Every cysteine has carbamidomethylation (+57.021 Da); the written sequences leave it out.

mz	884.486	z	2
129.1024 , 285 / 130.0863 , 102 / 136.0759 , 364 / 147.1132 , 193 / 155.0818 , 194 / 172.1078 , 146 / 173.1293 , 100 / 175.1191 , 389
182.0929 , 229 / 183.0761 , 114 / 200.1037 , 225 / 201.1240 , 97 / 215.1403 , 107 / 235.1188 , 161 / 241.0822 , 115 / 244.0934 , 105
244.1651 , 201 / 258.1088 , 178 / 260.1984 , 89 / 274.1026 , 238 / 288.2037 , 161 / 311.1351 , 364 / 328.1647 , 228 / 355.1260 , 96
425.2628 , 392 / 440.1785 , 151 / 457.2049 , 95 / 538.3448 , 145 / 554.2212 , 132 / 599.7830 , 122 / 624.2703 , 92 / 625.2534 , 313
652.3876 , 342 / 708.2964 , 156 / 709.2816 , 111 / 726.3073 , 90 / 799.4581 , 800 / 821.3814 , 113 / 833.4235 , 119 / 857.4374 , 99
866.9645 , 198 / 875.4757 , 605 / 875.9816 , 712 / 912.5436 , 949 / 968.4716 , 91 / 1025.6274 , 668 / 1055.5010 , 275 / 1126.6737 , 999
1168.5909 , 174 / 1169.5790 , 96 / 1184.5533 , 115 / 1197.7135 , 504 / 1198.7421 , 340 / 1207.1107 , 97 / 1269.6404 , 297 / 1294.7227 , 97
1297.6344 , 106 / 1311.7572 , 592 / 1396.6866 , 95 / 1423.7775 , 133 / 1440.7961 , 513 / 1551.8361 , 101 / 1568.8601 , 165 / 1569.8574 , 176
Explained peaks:
ion	m/z
y1 +R	175.1191
y2 +L	288.2037
y3 +H	425.2628
y4 +I	538.3448
y5 +N	652.3876
y6 +F	799.4581
y7 +L	912.5436
y8 +L	1025.6274
y9 +T	1126.6737
y10 +A	1197.7135
y11 +N	1311.7572
y12 +E	1440.7961
y13 +Q	1568.8601
b2 +QA	200.1037
b3 +Q	328.1647
b4 +E	457.2049
y11-NH3	1294.7227
y12-NH3	1423.7775
y13-NH3	1551.8361
b2-H2O	182.0929
b2-NH3	183.0761
b3-NH3	311.1351
b4-NH3	440.1785
b5-NH3	554.2212
b6-H2O	624.2703
b6-NH3	625.2534
b7-NH3	726.3073
a2	172.1078
prec-H2O^2	875.4757
int. TL	215.1403
int. EN	244.0934
int. QE	258.1088
prec-H2O^2 isotope	875.9816
y13 isotope	1569.8574
First choice: QAQENATLLFNIHLR
Confidence: near certain
Mods: none | Intensity explained: 69% | Bonds covered: 13 of 14 | Protein: DNA-directed RNA polymerase II subunit RPB1 (POLR2A, P24928) | Location: 1032-1046 | Neutral mass: 1766.957 Da | Order taken from the database: Q1-A2

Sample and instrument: The analysed material came from Homo sapiens. Peptides were generated by digestion with trypsin. The instrument in this experiment was Q Exactive HF; ions were fragmented by HCD.